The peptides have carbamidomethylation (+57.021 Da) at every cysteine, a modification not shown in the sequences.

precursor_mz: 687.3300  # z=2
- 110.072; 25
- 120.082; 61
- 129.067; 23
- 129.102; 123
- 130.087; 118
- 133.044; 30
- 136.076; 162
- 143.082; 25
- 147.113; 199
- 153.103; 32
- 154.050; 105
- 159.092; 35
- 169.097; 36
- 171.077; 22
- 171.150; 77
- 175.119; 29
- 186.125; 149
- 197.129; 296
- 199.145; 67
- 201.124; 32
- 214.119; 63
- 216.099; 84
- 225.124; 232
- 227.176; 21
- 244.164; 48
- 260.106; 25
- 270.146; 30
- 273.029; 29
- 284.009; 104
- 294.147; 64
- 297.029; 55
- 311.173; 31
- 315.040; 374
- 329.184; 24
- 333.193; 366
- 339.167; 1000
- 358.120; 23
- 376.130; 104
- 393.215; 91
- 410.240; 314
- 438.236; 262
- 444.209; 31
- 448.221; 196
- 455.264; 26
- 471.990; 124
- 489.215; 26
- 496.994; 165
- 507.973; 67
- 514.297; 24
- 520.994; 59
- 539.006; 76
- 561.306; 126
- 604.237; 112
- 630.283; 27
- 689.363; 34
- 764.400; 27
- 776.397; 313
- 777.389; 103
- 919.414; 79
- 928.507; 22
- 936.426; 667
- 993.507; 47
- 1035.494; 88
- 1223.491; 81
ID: (-17.03)-QINVCSQLDWK
P(correct): 0.99
Share of listed intensity explained: 66%
Cleavages seen: 9 of 10
Source protein: Nuclear pore complex protein Nup98-Nup96 (NUP98, P52948)
Position in protein: 1415-1425
Species: Homo sapiens
Stretches of unproven order: Q1-I2
Matched peaks:
- 110.072; 25 ?
- 120.082; 61 ?
- 129.067; 23 ?
- 129.102; 123 y1-H2O
- 130.087; 118 y1-NH3
- 133.044; 30 C(cam) immonium
- 136.076; 162 ?
- 143.082; 25 ?
- 147.113; 199 y1
- 153.103; 32 ?
- 154.050; 105 ?
- 159.092; 35 W immonium
- 169.097; 36 ?
- 171.077; 22 ?
- 171.150; 77 ?
- 175.119; 29 ?
- 186.125; 149 int. NV-CO
- 197.129; 296 a2
- 199.145; 67 ?
- 201.124; 32 ?
- 214.119; 63 int. NV
- 216.099; 84 int. SQ
- 225.124; 232 b2
- 227.176; 21 ?
- 244.164; 48 ?
- 260.106; 25 int. VC
- 270.146; 30 ?
- 273.029; 29 ?
- 284.009; 104 ?
- 294.147; 64 ?
- 297.029; 55 ?
- 311.173; 31 a3
- 315.040; 374 ?
- 329.184; 24 int. SQL
- 333.193; 366 y2
- 339.167; 1000 b3
- 358.120; 23 int. CSQ-H2O
- 376.130; 104 int. CSQ
- 393.215; 91 ?
- 410.240; 314 a4
- 438.236; 262 b4
- 444.209; 31 int. SQLD
- 448.221; 196 y3
- 455.264; 26 ?
- 471.990; 124 ?
- 489.215; 26 int. CSQL
- 496.994; 165 ?
- 507.973; 67 ?
- 514.297; 24 ?
- 520.994; 59 ?
- 539.006; 76 ?
- 561.306; 126 y4
- 604.237; 112 ?
- 630.283; 27 ?
- 689.363; 34 y5
- 764.400; 27 ?
- 776.397; 313 y6
- 777.389; 103 ?
- 919.414; 79 ?
- 928.507; 22 ?
- 936.426; 667 y7
- 993.507; 47 ?
- 1035.494; 88 y8
- 1223.491; 81 ?

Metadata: The sample was taken from Homo sapiens. Sample conditions: strain: HEK293T; material: cells; method: Q Exactive, data-dependent MS/MS. The digestion used trypsin. Ion dissociation was performed by HCD.